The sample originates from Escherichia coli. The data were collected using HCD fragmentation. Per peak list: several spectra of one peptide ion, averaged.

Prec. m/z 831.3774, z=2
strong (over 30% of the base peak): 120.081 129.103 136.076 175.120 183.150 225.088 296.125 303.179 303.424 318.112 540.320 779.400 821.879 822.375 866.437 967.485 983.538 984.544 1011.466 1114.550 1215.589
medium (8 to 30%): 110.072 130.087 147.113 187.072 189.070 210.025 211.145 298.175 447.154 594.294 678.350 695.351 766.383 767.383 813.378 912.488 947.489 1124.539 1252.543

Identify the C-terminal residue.
It is arginine (R).

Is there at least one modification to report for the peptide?
No, none.

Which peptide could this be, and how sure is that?
MGEETFTSTFIDGAR
Match probability: 99%

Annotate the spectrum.
120.081 F immonium
175.120 y1+
187.072 internal GE
189.070 b2+
303.179 y3+
318.112 b3+
447.154 b4+
678.350 y6+
779.400 y7+
822.375 precursor-H2O++
866.437 y8+
967.485 y9+
1114.550 y10+
1215.589 y11+

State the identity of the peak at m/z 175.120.
The signal at m/z 175.120 corresponds to y1+, namely the last residue (R), charge 1+.

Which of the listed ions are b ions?
b2, b3 and b4.

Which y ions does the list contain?
y1, y3, y6, y7, y8, y9, y10 and y11.